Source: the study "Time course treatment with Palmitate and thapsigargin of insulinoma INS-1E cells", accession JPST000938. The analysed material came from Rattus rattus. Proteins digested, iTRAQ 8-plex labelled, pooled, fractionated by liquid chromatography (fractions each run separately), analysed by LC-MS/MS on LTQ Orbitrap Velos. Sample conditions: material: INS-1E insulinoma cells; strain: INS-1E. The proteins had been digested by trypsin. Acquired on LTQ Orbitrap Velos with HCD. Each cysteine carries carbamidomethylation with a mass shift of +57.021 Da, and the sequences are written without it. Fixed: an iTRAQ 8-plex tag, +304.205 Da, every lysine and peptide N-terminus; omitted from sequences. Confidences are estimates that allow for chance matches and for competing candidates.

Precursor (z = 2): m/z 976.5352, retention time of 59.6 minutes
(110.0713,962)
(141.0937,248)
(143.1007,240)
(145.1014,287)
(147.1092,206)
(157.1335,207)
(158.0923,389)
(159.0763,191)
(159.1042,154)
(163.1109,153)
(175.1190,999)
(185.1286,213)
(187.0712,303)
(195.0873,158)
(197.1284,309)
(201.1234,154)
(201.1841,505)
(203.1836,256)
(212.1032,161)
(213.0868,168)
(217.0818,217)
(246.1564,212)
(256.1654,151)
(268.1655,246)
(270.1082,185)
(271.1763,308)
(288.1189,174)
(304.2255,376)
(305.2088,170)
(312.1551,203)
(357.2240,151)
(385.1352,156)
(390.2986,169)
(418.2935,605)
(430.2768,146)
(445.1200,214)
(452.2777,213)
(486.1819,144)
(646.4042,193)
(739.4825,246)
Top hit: LLDTGETDLM[Oxidation]LAALR 90%
Modifications: oxidation on M10
Error: -2.3 ppm
Matched intensity: 35%
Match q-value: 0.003
Precursor neutral mass: 1951.056 Da
Residues the ladder does not order: L2-D3, T4-L11, A12-L14
Identified fragments:
(110.0713,962) [?]
(141.0937,248) [?]
(143.1007,240) [?]
(145.1014,287) [?]
(147.1092,206) [?]
(157.1335,207) [?]
(158.0923,389) [y1-NH3]
(159.0763,191) [?]
(159.1042,154) [?]
(163.1109,153) [?]
(175.1190,999) [y1]
(185.1286,213) [?]
(187.0712,303) [?]
(195.0873,158) [?]
(197.1284,309) [?]
(201.1234,154) [?]
(201.1841,505) [?]
(203.1836,256) [?]
(212.1032,161) [?]
(213.0868,168) [?]
(217.0818,217) [?]
(246.1564,212) [?]
(256.1654,151) [internal LAA]
(268.1655,246) [?]
(270.1082,185) [internal TGE-H2O]
(271.1763,308) [y2-NH3]
(288.1189,174) [internal TGE]
(304.2255,376) [?]
(305.2088,170) [tag ion]
(312.1551,203) [?]
(357.2240,151) [?]
(385.1352,156) [?]
(390.2986,169) [a1]
(418.2935,605) [b1]
(430.2768,146) [y4]
(445.1200,214) [?]
(452.2777,213) [?]
(486.1819,144) [?]
(646.4042,193) [b3]
(739.4825,246) [y7-CH4SO]